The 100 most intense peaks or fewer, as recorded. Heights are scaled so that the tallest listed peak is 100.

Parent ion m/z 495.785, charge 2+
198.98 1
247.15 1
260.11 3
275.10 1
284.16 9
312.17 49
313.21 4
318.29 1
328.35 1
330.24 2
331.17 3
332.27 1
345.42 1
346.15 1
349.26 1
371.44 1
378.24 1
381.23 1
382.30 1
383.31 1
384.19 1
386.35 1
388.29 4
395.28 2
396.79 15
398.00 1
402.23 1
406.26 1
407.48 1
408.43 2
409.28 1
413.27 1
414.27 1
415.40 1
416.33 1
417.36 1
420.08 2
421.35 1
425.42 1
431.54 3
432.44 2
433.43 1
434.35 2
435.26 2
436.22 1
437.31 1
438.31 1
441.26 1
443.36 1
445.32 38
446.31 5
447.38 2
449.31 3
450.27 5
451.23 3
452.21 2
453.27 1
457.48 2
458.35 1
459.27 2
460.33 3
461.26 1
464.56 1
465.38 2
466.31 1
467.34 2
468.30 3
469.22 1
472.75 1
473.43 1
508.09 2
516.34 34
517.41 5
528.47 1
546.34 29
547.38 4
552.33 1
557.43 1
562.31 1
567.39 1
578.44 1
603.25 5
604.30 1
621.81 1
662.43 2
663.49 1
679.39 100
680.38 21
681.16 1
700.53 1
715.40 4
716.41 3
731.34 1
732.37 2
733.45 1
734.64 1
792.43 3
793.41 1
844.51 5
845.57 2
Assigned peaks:
y2: 260.11
a3: 284.16
b3: 312.17
y3: 388.29
y7^2: 396.79
y4: 445.32
y4 13C: 446.31
y5: 516.34
y5 13C: 517.41
b5: 546.34
b5 13C: 547.38
b6: 603.25
b6 13C: 604.30
y6: 679.39
y6 13C: 680.38
y7: 792.43
y7 13C: 793.41
b8: 844.51
b8 13C: 845.57
Call: (fo)-GLIYAGQLK
How sure: very likely
Close rivals: none close
Mods: formylation on the N-terminus; Chemical formula: C46H75N11O13; Calculated monoisotopic mass: 989.5546 Da; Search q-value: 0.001; Order not fixed by the main ion series: G1-L2

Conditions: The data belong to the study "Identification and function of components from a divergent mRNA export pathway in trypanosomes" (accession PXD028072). Taxon: Trypanosoma cruzi Dm28c. Sample conditions: strain: Dm28c; genotype: wild type. Digestion was done with trypsin. The mass spectrometer was LTQ Orbitrap XL ETD. Low-resolution MS/MS; allow 0.5 m/z on fragment masses.